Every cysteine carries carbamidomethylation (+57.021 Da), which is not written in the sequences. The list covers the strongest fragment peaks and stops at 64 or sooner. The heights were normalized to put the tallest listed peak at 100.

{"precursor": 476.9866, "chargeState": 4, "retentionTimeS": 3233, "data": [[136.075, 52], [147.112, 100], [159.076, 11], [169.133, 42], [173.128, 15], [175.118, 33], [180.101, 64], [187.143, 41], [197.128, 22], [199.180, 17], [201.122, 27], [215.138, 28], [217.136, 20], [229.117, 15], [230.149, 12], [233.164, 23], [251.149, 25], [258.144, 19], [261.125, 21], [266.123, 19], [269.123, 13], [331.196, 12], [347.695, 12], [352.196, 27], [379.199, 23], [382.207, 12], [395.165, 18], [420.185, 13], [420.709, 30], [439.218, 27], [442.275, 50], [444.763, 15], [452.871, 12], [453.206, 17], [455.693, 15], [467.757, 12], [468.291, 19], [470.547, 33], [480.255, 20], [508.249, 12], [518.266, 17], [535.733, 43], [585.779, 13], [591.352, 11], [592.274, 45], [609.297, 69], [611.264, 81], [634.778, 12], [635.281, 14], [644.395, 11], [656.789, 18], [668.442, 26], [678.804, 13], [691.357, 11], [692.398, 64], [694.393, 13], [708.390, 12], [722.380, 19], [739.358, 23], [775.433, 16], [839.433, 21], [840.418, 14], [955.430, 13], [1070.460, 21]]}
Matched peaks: y1 at 147.11 | y3 at 439.22 | y5 at 611.26 | y6 at 739.36 | y7^2 at 420.71 | y8 at 955.43 | y9 at 1070.46 | y9^2 at 535.73 | y10^2 at 592.27 | b2 at 215.14 | b3 at 352.20 | b4 at 480.26 | b5 at 609.30 | b6 at 722.38 | y2-18 at 258.14 | b2-18 at 197.13 | a2 at 187.14 | int LD-28 at 201.12 | int LD at 229.12 | int TK at 230.15 | int LH at 251.15 | int HQ at 266.12 | int HQE at 395.17 | int LHQE at 508.25 | Imm-Y at 136.08
Plausible peptides:
  TLHQEILDDTKGDYEK (near certain)
Mods: none | Molecular formula: C82H129N21O31 | Theoretical neutral mass: 1903.9163 Da | Precursor error: +0.5 ppm | Intensity explained: 50% | Bonds covered: 12 of 15 | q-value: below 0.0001 | Neutral mass: 1903.917 Da | Residues whose order the peaks leave open: T1-L2, G12-D13, Y14-E15

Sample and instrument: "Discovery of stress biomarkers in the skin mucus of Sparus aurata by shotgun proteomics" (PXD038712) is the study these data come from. Species sampled: Sparus aurata. Sample details: material: skin mucus; treatment: hypoxia. Protease used: trypsin. Instrument of acquisition: Q Exactive.